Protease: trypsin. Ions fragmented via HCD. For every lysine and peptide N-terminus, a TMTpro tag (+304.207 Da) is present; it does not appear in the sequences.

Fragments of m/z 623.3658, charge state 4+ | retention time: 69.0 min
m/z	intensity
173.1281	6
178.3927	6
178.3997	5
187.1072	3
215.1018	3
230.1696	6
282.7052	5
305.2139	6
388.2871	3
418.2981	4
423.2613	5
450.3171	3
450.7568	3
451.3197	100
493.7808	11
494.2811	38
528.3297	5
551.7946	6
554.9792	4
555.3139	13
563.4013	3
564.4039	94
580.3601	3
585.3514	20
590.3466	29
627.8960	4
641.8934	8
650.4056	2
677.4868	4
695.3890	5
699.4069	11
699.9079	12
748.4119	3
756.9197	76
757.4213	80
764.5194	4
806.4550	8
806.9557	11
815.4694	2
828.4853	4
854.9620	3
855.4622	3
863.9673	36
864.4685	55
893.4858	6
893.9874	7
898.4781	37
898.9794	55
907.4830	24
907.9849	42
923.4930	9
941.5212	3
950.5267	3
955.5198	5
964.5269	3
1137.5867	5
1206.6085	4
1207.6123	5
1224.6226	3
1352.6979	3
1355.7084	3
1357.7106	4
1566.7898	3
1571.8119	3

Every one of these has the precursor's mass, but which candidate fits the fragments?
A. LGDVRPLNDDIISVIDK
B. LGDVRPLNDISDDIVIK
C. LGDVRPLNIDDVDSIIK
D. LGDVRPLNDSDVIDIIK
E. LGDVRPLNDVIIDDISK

Select C (LGDVRPLNIDDVDSIIK). The b and y ions that match come to 7 for A, 9 for B, 16 for C, 10 for D and 6 for E.

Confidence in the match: 0.99
Assigned peaks:
| m/z | ion |
|---|---|
| 451.3197 | y1+ |
| 564.4039 | y2+ |
| 282.7052 | y2++ |
| 677.4868 | y3+ |
| 764.5194 | y4+ |
| 418.2981 | b1+ |
| 590.3466 | b3+ |
| 423.2613 | b5++ |
| 528.3297 | b7++ |
| 585.3514 | b8++ |
| 641.8934 | b9++ |
| 699.4069 | b10++ |
| 756.9197 | b11++ |
| 806.4550 | b12++ |
| 863.9673 | b13++ |
| 907.4830 | b14++ |
| 828.4853 | b5-NH3+ |
| 748.4119 | b11-NH3++ |
| 854.9620 | b13-H2O++ |
| 855.4622 | b13-NH3++ |
| 898.4781 | b14-H2O++ |
| 955.5198 | b15-NH3++ |
| 187.1072 | internal DV-CO |
| 215.1018 | internal DV |
| 305.2139 | intact tag |
| 699.9079 | b10++ M+1 |
| 757.4213 | b11++ M+1 |
| 806.9557 | b12++ M+1 |
| 864.4685 | b13++ M+1 |
| 898.9794 | b14-H2O++ M+1 |
| 907.9849 | b14++ M+1 |